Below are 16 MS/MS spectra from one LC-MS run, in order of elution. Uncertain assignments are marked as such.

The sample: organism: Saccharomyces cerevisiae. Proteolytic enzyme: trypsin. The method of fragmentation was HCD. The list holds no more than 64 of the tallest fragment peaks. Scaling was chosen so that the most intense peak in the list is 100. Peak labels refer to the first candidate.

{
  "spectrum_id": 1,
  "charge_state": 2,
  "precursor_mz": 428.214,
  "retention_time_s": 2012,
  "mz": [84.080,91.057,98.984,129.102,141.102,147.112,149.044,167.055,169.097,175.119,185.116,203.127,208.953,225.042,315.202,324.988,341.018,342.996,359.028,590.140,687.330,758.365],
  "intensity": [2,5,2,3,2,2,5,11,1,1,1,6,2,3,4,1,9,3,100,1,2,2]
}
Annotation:
147.112,y1
315.202,y3
687.330,y7
758.365,y8
169.097,b2
129.102,y1-H2O
141.102,a2
84.080,Imm-K-NH3
Candidate: PADDAAPAK (85%)
Modifications: none
Theoretical neutral mass: 854.4134 Da
Share of listed intensity explained: 11%
Observed mass: 854.413 Da

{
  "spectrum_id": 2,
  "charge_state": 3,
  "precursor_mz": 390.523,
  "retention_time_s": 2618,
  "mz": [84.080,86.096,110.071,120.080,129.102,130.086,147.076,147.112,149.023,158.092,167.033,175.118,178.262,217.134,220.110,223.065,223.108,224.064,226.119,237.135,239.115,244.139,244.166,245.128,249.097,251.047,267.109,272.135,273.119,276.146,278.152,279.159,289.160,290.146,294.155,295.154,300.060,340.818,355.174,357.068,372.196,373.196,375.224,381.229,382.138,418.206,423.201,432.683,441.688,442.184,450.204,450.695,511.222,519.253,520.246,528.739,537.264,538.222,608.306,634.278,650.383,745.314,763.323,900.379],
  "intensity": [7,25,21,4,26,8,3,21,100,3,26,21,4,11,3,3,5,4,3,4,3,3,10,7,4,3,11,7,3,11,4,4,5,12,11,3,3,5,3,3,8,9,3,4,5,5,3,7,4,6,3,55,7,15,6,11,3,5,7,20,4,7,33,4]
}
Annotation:
175.118,y1
290.146,y2
418.206,y3
519.253,y4
634.278,y5
763.323,y6
900.379,y7
450.695,y7^2
528.739,y9^2
158.092,y1-NH3
272.135,y2-H2O
273.119,y2-NH3
745.314,y6-H2O
441.688,y7-H2O^2
442.184,y7-NH3^2
294.155,int(GVH)
382.138,int(HED)
423.201,int(GVHE)
86.096,Imm-L/I
110.071,Imm-H
Candidate: LGVHEDTQN(+0.98)R (95%) / LGVHEDTQ(+0.98)NR (5%)
Modifications: deamidation on N9
Theoretical neutral mass: 1168.5473 Da
Share of listed intensity explained: 42%
Observed mass: 1168.547 Da

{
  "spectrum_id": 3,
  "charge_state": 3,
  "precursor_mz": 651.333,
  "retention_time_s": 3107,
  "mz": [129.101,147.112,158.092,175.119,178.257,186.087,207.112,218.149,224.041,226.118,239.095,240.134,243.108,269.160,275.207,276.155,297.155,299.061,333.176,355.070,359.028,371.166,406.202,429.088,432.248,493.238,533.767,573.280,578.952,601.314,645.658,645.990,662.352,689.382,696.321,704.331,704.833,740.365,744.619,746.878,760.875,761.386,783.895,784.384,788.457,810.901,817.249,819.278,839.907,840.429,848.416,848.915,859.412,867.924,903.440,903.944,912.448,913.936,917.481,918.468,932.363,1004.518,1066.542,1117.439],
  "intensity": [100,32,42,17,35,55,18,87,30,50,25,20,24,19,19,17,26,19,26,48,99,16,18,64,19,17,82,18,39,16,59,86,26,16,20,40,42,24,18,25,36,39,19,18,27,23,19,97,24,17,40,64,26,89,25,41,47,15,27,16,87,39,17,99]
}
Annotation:
147.112,y1
218.149,y2
333.176,y3
432.248,y4
662.352,y11^2
783.895,y13^2
848.416,y14^2
912.448,y15^2
704.331,b11^2
760.875,b12^2
867.924,b14^2
903.440,b15^2
129.101,y1-H2O
839.907,y14-NH3^2
240.134,b2-NH3
859.412,b14-NH3^2
645.658,p-NH3^3
645.990,p-NH3^3 isotope
704.833,b11^2 isotope
848.915,y14^2 isotope
903.944,b15^2 isotope
Candidate: KQEQDQIRN(+0.98)EHIVDAK (85%) / KQEQDQ(+0.98)IRNEHIVDAK (15%)
Modifications: deamidation on N9
Theoretical neutral mass: 1950.9759 Da
Share of listed intensity explained: 40%
Observed mass: 1950.977 Da

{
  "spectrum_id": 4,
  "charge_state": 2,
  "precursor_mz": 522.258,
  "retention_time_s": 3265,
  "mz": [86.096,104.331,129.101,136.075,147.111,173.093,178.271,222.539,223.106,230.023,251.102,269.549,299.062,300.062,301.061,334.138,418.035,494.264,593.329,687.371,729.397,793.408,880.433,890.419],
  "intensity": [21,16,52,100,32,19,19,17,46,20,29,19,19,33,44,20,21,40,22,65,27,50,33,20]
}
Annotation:
147.111,y1
494.264,y4
593.329,y5
793.408,y7
880.433,y8
251.102,b2
129.101,y1-H2O
223.106,a2
136.075,Imm-Y
Candidate: YSEAVTM(+15.99)VK (99%)
Modifications: oxidation on M7
Theoretical neutral mass: 1042.5005 Da
Share of listed intensity explained: 52%
Observed mass: 1042.501 Da
Specificity: one end was not made by the enzyme

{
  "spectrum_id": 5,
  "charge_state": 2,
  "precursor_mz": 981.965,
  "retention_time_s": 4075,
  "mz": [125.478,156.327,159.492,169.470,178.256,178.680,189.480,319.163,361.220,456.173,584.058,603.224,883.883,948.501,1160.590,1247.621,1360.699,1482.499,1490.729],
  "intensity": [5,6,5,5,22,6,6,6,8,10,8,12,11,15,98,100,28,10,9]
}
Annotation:
361.220,y3
948.501,y9
1160.590,y11
1247.621,y12
1360.699,y13
603.224,b6
456.173,b5-H2O
Candidate: AGSEEEISPN(+0.98)STSNVVVSR (85%)
Modifications: deamidation on N10
Theoretical neutral mass: 1961.9178 Da
Share of listed intensity explained: 73%
Observed mass: 1961.915 Da

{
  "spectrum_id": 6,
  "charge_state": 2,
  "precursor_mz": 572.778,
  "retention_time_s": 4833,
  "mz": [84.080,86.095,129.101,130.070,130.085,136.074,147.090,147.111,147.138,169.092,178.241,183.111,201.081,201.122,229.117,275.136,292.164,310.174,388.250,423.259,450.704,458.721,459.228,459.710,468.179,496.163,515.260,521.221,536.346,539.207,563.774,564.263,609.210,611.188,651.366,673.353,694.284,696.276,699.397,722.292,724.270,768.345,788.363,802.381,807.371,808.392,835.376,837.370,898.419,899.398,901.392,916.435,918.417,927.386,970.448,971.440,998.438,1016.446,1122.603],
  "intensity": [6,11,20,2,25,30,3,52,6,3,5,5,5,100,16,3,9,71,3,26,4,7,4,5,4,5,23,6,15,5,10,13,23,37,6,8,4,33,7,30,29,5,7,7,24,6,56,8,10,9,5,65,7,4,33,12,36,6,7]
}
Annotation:
147.111,y1
310.174,y2
423.259,y3
536.346,y4
673.353,y5
916.435,y7
458.721,y7^2
515.260,y8^2
229.117,b2
609.210,b5
722.292,b6
835.376,b7
998.438,b8
129.101,y1-H2O
130.085,y1-NH3
292.164,y2-H2O
898.419,y7-H2O
899.398,y7-NH3
201.122,a2
970.448,a8
563.774,p-H2O^2
564.263,p-NH3^2
84.080,Imm-K-NH3
86.095,Imm-L/I
136.074,Imm-Y
Candidate: DINEDILYK + a sodium ion in place of a proton (+21.982 Da) (site open) (90%)
Observed mass: 1143.541 Da

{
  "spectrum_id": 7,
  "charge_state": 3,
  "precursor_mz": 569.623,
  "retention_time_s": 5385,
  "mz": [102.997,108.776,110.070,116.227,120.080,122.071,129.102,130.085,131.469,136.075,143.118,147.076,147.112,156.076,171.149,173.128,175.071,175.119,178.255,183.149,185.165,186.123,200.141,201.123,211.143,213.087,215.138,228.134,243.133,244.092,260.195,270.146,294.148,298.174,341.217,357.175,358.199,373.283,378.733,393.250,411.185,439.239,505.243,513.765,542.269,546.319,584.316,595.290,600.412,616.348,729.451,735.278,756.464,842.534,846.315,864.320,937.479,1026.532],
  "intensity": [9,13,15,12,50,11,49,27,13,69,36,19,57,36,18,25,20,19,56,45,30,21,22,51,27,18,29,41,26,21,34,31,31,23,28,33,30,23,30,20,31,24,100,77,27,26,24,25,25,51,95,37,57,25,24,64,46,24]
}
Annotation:
147.112,y1
260.195,y2
373.283,y3
600.412,y5
729.451,y6
842.534,y7
175.071,b2
735.278,b7
864.320,b8
129.102,y1-H2O
130.085,y1-NH3
244.092,b3-H2O
846.315,b8-H2O
147.076,a2
341.217,int(NLI)
357.175,int(IEN)
Candidate: SSSKDDDEIENLILK as its M+1 isotope (99%)
Modifications: none
Theoretical neutral mass: 1704.8418 Da
Share of listed intensity explained: 30%
Observed mass: 1705.847 Da (M+1 peak)

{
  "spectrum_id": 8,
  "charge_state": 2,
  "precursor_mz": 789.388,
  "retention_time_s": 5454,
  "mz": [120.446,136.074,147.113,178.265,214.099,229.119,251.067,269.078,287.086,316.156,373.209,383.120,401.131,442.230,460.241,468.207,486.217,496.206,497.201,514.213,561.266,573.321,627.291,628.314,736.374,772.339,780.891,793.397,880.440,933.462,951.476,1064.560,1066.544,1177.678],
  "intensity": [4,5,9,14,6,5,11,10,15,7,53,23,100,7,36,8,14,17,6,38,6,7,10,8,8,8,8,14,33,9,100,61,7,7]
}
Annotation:
147.113,y1
373.209,y3
460.241,y4
573.321,y5
736.374,y6
793.397,y7
880.440,y8
951.476,y9
1064.560,y10
287.086,b2
401.131,b3
514.213,b4
627.291,b5
442.230,y4-H2O
933.462,y9-H2O
269.078,b2-H2O
383.120,b3-H2O
496.206,b4-H2O
486.217,a4
136.074,Imm-Y
Candidate: (+42.01)-EDNLIASGYLSPEK (90%)
Modifications: acetylation on the N-terminus
Theoretical neutral mass: 1576.7621 Da
Share of listed intensity explained: 85%
Observed mass: 1576.761 Da

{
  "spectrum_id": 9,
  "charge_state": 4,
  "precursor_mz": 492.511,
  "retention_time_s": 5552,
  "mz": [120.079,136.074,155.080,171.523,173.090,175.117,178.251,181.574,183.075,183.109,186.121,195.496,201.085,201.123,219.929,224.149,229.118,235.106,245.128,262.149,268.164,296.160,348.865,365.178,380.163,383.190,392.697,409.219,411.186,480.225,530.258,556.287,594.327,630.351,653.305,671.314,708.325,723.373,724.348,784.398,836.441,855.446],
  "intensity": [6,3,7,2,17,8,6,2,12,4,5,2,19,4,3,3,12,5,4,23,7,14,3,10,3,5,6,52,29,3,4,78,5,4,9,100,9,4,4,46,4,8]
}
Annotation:
594.327,y5
723.373,y6
836.441,y7
630.351,y11^2
229.118,b2
480.225,b4
708.325,b6
201.123,a2
120.079,Imm-F
Candidate: IDHNLDPLNVLEN(+0.98)GFKK (35%)
Observed mass: 1966.015 Da

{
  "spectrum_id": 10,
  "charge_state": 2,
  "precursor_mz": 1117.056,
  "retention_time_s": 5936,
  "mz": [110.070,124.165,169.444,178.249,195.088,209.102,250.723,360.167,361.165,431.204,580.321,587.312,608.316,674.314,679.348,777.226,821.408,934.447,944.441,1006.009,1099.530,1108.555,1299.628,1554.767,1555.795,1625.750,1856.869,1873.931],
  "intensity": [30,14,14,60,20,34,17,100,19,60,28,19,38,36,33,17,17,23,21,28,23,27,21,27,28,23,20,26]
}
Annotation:
360.167,y3
431.204,y4
674.314,y7
821.408,y8
1554.767,y14
608.316,b5
679.348,b6
1299.628,b11
1873.931,b17
1006.009,b18^2
580.321,a5
1108.555,p-NH3^2
195.088,int(HG)
209.102,int(HA)
110.070,Imm-H
Candidate: LKDNHATYQLDLFSGVAHGF (90%)
Modifications: none
Theoretical neutral mass: 2232.0964 Da
Share of listed intensity explained: 64%
Observed mass: 2232.097 Da
Specificity: one end was not made by the enzyme

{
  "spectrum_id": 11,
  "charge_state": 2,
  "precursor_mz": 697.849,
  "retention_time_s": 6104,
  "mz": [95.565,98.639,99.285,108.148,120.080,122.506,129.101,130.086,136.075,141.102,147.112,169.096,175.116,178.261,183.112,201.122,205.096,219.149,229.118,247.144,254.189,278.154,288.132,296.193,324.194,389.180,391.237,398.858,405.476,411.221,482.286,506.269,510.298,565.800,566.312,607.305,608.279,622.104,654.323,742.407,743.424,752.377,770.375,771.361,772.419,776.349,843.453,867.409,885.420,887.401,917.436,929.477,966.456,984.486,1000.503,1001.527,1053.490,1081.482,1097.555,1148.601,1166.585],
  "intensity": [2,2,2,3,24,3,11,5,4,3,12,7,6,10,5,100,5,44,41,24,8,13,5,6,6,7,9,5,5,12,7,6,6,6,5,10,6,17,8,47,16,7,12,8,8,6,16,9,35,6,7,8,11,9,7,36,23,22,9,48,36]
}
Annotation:
147.112,y1
278.154,y2
391.237,y3
506.269,y4
607.305,y5
770.375,y6
867.409,y7
966.456,y8
1053.490,y9
1166.585,y10
229.118,b2
129.101,y1-H2O
130.086,y1-NH3
752.377,y6-H2O
324.194,b3-H2O
411.221,b4-H2O
510.298,b5-H2O
201.122,a2
136.075,Imm-Y
Candidate: DILSVD(-18.01)YTDIMK (65%) / DILS(-18.01)VDYTDIMK (20%)
Observed mass: 1393.683 Da

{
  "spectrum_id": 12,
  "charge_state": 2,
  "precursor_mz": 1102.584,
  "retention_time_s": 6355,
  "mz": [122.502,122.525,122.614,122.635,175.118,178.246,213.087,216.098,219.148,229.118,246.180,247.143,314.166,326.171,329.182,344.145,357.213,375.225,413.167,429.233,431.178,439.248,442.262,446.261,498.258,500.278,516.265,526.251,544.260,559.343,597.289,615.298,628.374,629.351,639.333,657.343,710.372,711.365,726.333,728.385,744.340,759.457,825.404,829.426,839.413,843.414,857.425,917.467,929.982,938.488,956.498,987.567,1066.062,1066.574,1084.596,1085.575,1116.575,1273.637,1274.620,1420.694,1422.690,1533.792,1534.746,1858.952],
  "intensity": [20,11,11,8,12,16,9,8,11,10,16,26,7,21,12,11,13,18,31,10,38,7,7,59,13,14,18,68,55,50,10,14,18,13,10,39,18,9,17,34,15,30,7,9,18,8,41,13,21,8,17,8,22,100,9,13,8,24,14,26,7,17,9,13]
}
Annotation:
175.118,y1
500.278,y4
628.374,y5
917.467,y8
1273.637,y12
1420.694,y13
1533.792,y14
1858.952,y17
929.982,y17^2
247.143,b2
1085.575,b10-H2O
219.148,a2
Candidate: VFVPDILFGDAISSDKPIDR (90%)
Modifications: none
Theoretical neutral mass: 2203.1525 Da
Share of listed intensity explained: 17%
Observed mass: 2203.153 Da
Specificity: one end was not made by the enzyme

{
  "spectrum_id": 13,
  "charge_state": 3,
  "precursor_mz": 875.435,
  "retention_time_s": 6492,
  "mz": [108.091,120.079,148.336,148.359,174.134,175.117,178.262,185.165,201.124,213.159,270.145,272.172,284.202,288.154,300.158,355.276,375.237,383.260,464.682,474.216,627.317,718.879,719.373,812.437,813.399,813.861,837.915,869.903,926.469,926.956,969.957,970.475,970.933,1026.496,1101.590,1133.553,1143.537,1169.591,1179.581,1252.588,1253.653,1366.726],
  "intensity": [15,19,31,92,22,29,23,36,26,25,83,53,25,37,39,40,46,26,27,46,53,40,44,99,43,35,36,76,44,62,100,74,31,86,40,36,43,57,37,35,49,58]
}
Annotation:
175.117,y1
375.237,y3
627.317,y5
812.437,y7
1143.537,y10
869.903,y15^2
969.957,y17^2
1026.496,y18^2
1133.553,y20^2
288.154,b3
474.216,b5
270.145,b3-H2O
Candidate: SSLADVLSILAM(+15.99)TYSEN(+0.98)GKHDSLR (80%)
Observed mass: 2623.283 Da

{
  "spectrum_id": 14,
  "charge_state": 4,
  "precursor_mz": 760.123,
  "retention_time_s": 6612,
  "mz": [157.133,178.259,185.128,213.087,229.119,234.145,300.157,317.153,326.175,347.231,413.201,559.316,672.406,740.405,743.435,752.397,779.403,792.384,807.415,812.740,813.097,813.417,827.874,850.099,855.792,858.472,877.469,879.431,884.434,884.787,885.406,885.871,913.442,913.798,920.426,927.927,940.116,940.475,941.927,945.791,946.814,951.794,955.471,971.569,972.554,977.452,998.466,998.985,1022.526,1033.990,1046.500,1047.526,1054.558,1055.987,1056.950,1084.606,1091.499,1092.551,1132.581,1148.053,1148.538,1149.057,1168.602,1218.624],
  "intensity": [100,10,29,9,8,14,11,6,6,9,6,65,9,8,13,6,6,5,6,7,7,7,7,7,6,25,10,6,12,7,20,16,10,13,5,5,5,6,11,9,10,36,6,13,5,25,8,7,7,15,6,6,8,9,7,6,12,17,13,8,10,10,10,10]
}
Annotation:
234.145,y2
347.231,y3
559.316,y5
672.406,y6
743.435,y7
858.472,y8
1084.606,y10
1022.526,y18^2
1132.581,y20^2
1218.624,y22^2
812.740,y22^3
884.434,y24^3
913.442,y25^3
951.794,y26^3
185.128,b2
300.157,b3
977.452,b18^2
1033.990,b19^2
1148.053,b21^2
157.133,a2
213.087,int(PD)
229.119,int(ID)
326.175,int(IPD)
Candidate: AIDSSQTAGYHVDLTIQDLLDAIPDISK + a calcium ion in place of two protons (+37.947 Da) (site open) (90%)
Observed mass: 3036.463 Da

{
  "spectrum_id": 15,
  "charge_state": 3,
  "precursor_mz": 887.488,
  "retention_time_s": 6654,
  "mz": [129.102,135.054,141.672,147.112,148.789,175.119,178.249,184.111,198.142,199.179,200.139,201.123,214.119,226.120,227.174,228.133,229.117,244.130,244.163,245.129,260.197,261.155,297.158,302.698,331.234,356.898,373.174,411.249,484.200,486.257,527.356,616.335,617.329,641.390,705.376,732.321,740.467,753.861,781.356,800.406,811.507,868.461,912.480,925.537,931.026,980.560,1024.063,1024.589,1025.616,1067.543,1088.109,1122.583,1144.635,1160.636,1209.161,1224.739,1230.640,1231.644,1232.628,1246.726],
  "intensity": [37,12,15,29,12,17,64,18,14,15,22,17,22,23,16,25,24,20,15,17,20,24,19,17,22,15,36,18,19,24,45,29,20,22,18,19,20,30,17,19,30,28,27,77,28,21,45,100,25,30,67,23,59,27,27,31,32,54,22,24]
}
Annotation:
147.112,y1
260.197,y2
331.234,y3
527.356,y5
641.390,y6
740.467,y7
811.507,y8
925.537,y9
1224.739,y12
931.026,y18^2
980.560,y19^2
1024.063,y20^2
1088.109,y21^2
1144.635,y22^2
1209.161,y23^2
244.130,b2
373.174,b3
486.257,b4
800.406,b7
868.461,b16^2
1067.543,b20^2
129.102,y1-H2O
226.120,b2-H2O
753.861,b14-NH3^2
199.179,int(LI-CO)
201.123,int(IS)
214.119,int(VN)
227.174,int(LI)
Candidate: DKEIQSVASETLISIVNAVNPVAIK with a sodium ion in place of a proton (+21.982 Da); the site is not settled (90%)
Observed mass: 2659.442 Da

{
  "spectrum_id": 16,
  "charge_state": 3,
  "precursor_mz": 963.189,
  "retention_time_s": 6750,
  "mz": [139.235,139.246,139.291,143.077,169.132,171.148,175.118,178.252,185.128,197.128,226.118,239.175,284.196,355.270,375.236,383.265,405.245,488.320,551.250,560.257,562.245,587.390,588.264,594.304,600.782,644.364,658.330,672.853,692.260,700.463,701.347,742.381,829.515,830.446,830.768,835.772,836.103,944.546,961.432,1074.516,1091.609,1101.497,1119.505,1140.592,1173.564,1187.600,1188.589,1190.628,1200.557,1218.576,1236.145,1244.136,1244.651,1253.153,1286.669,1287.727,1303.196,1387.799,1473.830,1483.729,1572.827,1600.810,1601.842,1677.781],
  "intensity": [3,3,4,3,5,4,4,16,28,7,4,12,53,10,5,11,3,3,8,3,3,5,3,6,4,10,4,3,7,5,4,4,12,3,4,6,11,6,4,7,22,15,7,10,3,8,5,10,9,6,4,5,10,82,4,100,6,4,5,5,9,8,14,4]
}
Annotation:
175.118,y1
375.236,y3
488.320,y4
587.390,y5
700.463,y6
829.515,y7
944.546,y8
1091.609,y9
1287.727,y11
644.364,y11^2
1473.830,y13
1140.592,y22^2
1253.153,y24^2
185.128,b2
284.196,b3
383.265,b4
1074.516,b11
1187.600,b12
1286.669,b13
1600.810,b17
1244.136,y24-H2O^2
1244.651,y24-NH3^2
1483.729,b16-H2O
355.270,a4
1572.827,a17
169.132,int(VP-CO)
197.128,int(VP)
226.118,int(PQ)
588.264,int(PVFDE)
701.347,int(PVFDEI)
Candidate: LAVVPQGGNTDLVGASVPVFDEIVLSLR with a sodium ion in place of a proton (+21.982 Da); the site is not settled (90%)
Observed mass: 2886.545 Da